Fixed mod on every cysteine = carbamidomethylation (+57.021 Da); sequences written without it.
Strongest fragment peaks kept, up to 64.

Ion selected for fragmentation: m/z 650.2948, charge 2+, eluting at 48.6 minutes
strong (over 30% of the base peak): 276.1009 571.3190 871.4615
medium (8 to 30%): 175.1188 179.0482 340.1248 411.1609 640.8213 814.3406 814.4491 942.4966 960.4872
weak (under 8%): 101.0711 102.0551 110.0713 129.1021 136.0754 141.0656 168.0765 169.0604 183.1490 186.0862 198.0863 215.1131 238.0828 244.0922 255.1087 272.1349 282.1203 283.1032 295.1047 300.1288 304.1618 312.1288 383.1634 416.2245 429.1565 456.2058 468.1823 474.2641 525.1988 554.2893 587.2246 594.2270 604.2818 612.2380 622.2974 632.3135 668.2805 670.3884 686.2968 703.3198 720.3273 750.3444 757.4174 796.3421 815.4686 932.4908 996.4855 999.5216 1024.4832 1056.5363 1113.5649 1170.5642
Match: GSHM[Oxidation]GTVQPIPC (high)
Formula: C53H86N16O18S2 | Theoretical neutral mass: 1298.5747 Da | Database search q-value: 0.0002 | Protein: Constitutive coactivator of PPAR-gamma-like protein 1 (FAM120A, Q6A0A9) | Taxon: Mus musculus | Cleavage: one end was not made by the enzyme | Stretches of unproven order: G1-H3, G5-T6
Assigned peaks: 101.0711 [imm Q] | 110.0713 [imm H] | 179.0482 [y1] | 276.1009 [y2] | 282.1203 [b3] | 429.1565 [b4] | 456.2058 [b9++] | 587.2246 [b6] | 622.2974 [b7-CH4SO] | 668.2805 [b7-H2O] | 686.2968 [b7] | 796.3421 [b8-H2O] | 814.3406 [b8] | 960.4872 [b10-CH4SO] | 1024.4832 [b10]

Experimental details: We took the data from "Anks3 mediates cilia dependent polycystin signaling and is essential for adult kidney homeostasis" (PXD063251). Species: Mus musculus. Anti-Anks3 immunoprecipitation with Protein G magnetic beads; SDS-PAGE, 75 kDa band excised, in-gel reduction, alkylation and trypsin digestion; nanoACQUITY C18 nanoLC, Orbitrap HCD MS/MS, label-free quantitation, triplicate injections. The sample: strain: Pkd1 flox/flox; Pax8rtTA; TetOCre; material: primary kidney cell culture; extract: anti-Anks3 immunoprecipitate, 75 kDa gel band. Enzymatic digestion was performed using trypsin. MS instrument: Q Exactive Plus.